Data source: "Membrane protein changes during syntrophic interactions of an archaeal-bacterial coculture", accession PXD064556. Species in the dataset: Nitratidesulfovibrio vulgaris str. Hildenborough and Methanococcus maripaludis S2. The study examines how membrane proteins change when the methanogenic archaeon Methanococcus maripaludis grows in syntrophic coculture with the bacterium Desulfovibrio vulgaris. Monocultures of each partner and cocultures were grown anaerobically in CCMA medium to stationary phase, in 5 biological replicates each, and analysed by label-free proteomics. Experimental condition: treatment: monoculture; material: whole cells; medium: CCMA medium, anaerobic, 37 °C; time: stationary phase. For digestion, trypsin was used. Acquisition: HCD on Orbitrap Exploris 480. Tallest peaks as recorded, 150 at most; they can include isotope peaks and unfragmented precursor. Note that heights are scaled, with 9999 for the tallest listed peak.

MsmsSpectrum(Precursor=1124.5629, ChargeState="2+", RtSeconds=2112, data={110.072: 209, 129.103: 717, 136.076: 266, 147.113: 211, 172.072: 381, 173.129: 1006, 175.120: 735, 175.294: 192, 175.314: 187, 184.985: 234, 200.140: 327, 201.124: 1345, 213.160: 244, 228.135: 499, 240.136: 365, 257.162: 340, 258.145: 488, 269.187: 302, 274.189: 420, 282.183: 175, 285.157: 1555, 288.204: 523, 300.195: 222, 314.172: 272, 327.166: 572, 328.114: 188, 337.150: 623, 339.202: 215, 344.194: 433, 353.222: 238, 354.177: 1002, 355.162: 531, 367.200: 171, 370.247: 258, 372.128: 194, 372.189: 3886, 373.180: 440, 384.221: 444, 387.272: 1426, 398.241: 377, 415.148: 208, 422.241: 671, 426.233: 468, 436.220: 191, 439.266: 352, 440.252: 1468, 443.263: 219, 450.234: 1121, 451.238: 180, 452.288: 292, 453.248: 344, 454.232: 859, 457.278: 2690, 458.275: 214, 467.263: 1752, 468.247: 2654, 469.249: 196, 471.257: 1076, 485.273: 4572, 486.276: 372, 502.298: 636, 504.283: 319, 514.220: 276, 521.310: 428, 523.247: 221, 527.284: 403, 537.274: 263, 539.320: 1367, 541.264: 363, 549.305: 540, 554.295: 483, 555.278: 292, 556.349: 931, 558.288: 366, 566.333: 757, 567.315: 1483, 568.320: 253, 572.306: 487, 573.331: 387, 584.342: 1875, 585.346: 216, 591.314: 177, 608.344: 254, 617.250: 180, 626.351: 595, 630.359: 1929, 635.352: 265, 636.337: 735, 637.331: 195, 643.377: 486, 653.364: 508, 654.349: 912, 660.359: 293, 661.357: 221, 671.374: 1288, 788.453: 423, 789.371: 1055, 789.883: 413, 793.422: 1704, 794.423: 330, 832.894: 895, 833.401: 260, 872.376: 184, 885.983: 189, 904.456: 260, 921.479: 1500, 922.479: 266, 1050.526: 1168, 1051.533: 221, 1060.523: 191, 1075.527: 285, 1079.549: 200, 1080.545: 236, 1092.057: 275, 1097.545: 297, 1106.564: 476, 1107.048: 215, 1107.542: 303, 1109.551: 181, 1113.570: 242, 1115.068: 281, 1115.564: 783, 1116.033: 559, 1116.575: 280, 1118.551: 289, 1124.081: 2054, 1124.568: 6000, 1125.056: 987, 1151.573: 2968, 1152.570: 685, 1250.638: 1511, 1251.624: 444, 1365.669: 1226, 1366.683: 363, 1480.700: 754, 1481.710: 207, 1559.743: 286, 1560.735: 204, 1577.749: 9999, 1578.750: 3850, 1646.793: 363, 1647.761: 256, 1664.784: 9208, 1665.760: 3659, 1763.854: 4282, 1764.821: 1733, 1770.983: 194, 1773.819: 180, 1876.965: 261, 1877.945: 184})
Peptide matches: {"SLGNIVSPDDVTEQYGADVLR": "99%"}
Calculated monoisotopic mass: 2247.1019 Da
Error: +4.2 ppm
Share of listed intensity explained: 71%
Bond coverage: 19 of 20
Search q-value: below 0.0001
From protein: Isoleucine--tRNA ligase (ileS, Q6LX78)
Location: 602-622
Observed mass: 2247.111 Da
Labelled peaks:
y14: 1577.749
y15: 1664.784
prec++: 1124.568
b5: 485.273
y16: 1763.854
b4: 372.189
y14 isotope: 1578.750
y10: 1151.573
a5: 457.278
b5-NH3: 468.247
y6: 630.359
b6: 584.342
b5-H2O: 467.263
y7: 793.422
int LGN: 285.157
y11: 1250.638
y8: 921.479
b6-NH3: 567.315
y3: 387.272
b2: 201.124
b7: 671.374
y12: 1365.669
y9: 1050.526
y14++: 789.371
a2: 173.129
b4-H2O: 354.177
a6: 556.349
b7-NH3: 654.349
y15++: 832.894
prec-H2O++: 1115.564
b6-H2O: 566.333
y13: 1480.700
y1: 175.120
y10 isotope: 1152.570
y4: 502.298
b4-NH3: 355.162
y2: 288.204
b7-H2O: 653.364
int NI: 228.135
b3: 258.145
a7: 643.377
a4: 344.194
y5: 573.331
int GN: 172.072
int LGNI: 398.241
b5 isotope: 486.276
b3-H2O: 240.136
y12 isotope: 1366.683
y7 isotope: 794.423
int NI-CO: 200.140
b11: 1097.545
y14-H2O: 1559.743
imm. Y: 136.076
y8 isotope: 922.479
y15++ isotope: 833.401
y8-NH3: 904.456
y3-NH3: 370.247
y15-NH3: 1647.761
b6-NH3 isotope: 568.320
int IV: 213.160
b11-H2O isotope: 1080.545
int IVS: 300.195
y9 isotope: 1051.533
b6 isotope: 585.346
int SPDD: 415.148
y13 isotope: 1481.710
y14-H2O isotope: 1560.735
b11-H2O: 1079.549
b5-NH3 isotope: 469.249
int PDD: 328.114
int IVS-H2O: 282.183